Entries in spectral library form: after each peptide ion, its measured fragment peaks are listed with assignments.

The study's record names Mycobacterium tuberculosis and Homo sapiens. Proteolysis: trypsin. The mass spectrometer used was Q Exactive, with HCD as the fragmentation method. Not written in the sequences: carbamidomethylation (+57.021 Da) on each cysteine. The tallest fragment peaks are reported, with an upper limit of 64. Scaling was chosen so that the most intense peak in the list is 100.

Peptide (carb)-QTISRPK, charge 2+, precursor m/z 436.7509
101.071	35	immonium Q
110.071	24	?
112.087	16	immonium R-NH3
117.102	25	?
120.081	29	?
127.087	14	?
129.066	24	?
129.102	86	y1-H2O+
130.086	28	y1-NH3+
133.043	20	?
136.076	19	?
141.066	14	?
142.122	31	?
143.117	19	?
144.077	13	a1+
147.112	38	y1+
152.107	21	?
158.092	18	?
159.112	49	?
169.133	18	?
172.071	18	b1+
173.128	32	?
175.119	100	?
184.107	12	?
185.091	16	?
186.086	16	?
187.144	40	?
196.144	68	?
197.128	69	?
207.112	34	?
211.106	16	?
212.102	17	?
214.155	26	?
215.138	23	?
224.139	16	?
226.154	20	y2-H2O+
227.114	17	?
228.134	42	?
244.140	14	?
244.164	82	y2+
273.118	17	b2+
297.155	14	?
314.146	16	?
359.202	18	?
371.239	28	?
399.143	21	?
429.249	23	?
446.232	35	?
487.298	57	y4+
498.213	12	?
540.279	19	?
543.257	24	?
557.304	19	?
560.277	23	?
561.264	22	?
600.381	24	y5+
601.396	17	?
604.340	14	?
631.315	44	?
632.307	20	?
644.316	29	?
656.373	16	?
659.365	32	?
701.431	27	y6+
Confidence in the match: high